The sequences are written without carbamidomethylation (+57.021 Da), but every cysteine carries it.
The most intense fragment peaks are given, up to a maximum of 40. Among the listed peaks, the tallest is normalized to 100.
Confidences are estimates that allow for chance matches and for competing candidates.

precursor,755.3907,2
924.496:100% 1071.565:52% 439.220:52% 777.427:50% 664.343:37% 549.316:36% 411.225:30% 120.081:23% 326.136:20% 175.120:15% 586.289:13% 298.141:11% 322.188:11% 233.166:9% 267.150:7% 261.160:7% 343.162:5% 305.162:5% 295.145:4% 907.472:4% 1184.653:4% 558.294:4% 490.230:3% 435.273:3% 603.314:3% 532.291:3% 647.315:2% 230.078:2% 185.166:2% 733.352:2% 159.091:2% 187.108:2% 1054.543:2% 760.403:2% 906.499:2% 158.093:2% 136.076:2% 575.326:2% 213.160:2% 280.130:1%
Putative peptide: [Gln->pyro-Glu]-QDVLFFIDNIFR - near certain
Molecular formula: C73H104N16O19
Precursor error: +0.3 ppm
Bonds covered: 9 of 11
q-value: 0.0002
Protein match: ATP synthase subunit beta (atpD, A0ABY3YZ45)
Location: 253-264
Precursor neutral mass: 1508.767 Da
Residues whose order the peaks leave open: Q1-V3
Fragment assignments:
  120.081 immonium F
  158.093 y1-NH3
  175.120 y1
  185.166 int. VL-CO
  213.160 int. VL
  230.078 int. DN
  233.166 int. LF-CO
  261.160 int. LF
  267.150 int. FF-CO
  295.145 int. FF
  298.141 a3
  305.162 y2-NH3
  322.188 y2
  326.136 b3
  343.162 int. IDN
  411.225 a4
  435.273 y3
  439.220 b4
  490.230 int. FIDN
  532.291 y4-NH3
  549.316 y4
  558.294 a5
  586.289 b5
  647.315 y5-NH3
  664.343 y5
  733.352 b6
  760.403 y6-NH3
  777.427 y6
  907.472 y7-NH3
  924.496 y7
  1054.543 y8-NH3
  1071.565 y8
  1184.653 y9

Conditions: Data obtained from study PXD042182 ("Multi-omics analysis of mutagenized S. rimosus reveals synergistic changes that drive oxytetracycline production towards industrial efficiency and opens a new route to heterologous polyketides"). This one is from Streptomyces rimosus subsp. rimosus. Sample details: material: cells. The protease here was trypsin. The mass spectrometer was Q Exactive HF. Fragments with a clear isotope pattern were recalculated as singly charged ions.